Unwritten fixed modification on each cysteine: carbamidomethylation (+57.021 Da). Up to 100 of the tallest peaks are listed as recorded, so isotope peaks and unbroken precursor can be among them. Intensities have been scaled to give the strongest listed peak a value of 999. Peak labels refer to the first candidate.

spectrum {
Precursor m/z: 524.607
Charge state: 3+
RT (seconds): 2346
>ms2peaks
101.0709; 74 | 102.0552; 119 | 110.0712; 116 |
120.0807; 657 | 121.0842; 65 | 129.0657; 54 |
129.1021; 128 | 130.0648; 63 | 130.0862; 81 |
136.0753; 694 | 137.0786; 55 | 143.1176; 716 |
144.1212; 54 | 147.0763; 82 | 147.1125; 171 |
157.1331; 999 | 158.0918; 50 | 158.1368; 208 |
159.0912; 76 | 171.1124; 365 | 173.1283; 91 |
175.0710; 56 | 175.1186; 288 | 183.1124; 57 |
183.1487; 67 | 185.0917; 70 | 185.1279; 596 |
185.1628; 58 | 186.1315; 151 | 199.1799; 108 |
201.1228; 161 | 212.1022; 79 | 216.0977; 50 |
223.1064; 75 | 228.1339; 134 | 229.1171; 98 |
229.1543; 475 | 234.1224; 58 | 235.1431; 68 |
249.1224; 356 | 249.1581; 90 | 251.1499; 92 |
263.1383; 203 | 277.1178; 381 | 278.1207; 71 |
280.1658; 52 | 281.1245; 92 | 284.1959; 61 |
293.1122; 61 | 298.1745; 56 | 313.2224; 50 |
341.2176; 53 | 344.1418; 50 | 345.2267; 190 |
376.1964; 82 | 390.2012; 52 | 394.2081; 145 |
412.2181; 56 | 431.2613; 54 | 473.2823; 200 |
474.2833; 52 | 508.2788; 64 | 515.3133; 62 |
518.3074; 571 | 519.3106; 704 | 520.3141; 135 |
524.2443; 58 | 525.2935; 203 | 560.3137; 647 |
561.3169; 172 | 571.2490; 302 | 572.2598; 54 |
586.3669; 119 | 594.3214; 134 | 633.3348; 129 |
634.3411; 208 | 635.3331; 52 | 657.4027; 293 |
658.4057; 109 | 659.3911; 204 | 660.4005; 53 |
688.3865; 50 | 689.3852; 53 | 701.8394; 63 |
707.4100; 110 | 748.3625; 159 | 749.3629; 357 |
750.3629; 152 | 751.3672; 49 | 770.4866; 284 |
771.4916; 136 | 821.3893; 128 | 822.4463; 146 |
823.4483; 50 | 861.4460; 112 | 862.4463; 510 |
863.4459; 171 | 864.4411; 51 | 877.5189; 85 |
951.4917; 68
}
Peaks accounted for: y1 +R 175.1186, y3 +GL 345.2267, y4 +Q 473.2823, y5 +S 560.3137, y7 +YV 822.4463, y8 +E 951.4917, b2 +AV 171.1124, b3 +L 284.1959, y1-NH3 158.0918, a2 143.1176, imm. Q 101.0709, imm. E 102.0552, imm. Y 136.0753, imm. Y 13C 137.0786, a2 13C 144.1212, y4 13C 474.2833, y5 13C 561.3169, y7 13C 823.4483
Best hit: AVLSSYEYVSQGLR (confidence 0.99)
Modified residues: none
Calculated monoisotopic mass: 1570.7991 Da
Intensity explained: 23%
Cleavages seen: 8 of 13
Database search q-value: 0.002
Stretches of unproven order: A1-V2, S4-Y6, Y8-V9, G12-L13

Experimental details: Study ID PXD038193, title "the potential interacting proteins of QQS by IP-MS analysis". Organism: Arabidopsis thaliana. Experimental condition: material: anthers; time: flower stage 12-15; genotype: QQS overexpression (35S:QQS-Flag); extract: anti-FLAG immunoprecipitation. Cleavage enzyme: trypsin. Peptides were fragmented with HCD and the spectra were recorded on LTQ.